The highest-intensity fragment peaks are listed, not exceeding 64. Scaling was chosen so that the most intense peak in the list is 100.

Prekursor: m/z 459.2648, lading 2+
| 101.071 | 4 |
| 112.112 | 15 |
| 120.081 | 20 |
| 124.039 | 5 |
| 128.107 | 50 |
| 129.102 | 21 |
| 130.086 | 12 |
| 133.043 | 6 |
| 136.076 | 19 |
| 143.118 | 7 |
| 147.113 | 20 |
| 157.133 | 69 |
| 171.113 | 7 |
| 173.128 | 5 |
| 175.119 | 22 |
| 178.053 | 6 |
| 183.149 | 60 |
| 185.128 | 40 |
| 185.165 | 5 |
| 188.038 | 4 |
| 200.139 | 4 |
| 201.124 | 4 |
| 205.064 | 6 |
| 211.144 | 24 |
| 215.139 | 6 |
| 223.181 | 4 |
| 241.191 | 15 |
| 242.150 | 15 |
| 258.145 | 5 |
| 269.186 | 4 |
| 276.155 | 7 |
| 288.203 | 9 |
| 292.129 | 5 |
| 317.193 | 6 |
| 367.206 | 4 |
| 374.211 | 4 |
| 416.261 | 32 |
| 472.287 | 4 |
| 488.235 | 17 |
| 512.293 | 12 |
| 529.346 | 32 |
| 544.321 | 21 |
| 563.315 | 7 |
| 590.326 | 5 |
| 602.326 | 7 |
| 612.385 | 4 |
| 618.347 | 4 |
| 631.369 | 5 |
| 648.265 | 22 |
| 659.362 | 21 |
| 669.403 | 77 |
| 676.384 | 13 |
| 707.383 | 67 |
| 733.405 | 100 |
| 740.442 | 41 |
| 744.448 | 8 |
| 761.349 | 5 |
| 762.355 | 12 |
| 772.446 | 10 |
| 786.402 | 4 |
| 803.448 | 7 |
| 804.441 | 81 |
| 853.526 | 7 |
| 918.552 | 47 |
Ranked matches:
  LAGM(+15.99)IQLR (0.99)
Mass error: -1.5 ppm
Bonds covered: 7 of 7
Precursor neutral mass: 916.515 Da
Residues whose order the peaks leave open: none
Identified fragments:
101.07	imm Q
157.13	a2
175.12	y1
185.13	b2
242.15	b3
288.20	y2
367.21	y6++
416.26	y3
529.35	y4
612.39	y5-CH4SO
659.36	y5-NH3
669.40	y6-CH4SO
676.38	y5
733.41	y6
740.44	y7-CH4SO
804.44	y7

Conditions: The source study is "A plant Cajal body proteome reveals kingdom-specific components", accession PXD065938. This one is from Nicotiana benthamiana. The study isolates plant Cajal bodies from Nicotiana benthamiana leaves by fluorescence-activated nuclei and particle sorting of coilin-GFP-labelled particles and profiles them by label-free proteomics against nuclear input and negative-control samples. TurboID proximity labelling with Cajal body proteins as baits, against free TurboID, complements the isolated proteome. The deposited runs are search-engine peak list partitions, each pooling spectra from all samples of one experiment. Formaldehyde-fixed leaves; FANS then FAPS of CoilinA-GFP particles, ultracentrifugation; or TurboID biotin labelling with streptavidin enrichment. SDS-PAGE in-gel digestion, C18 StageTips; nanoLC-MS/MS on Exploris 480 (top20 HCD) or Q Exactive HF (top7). Peptides were generated by digestion with trypsin. The software merged each recognised isotope cluster into one peak at charge 1.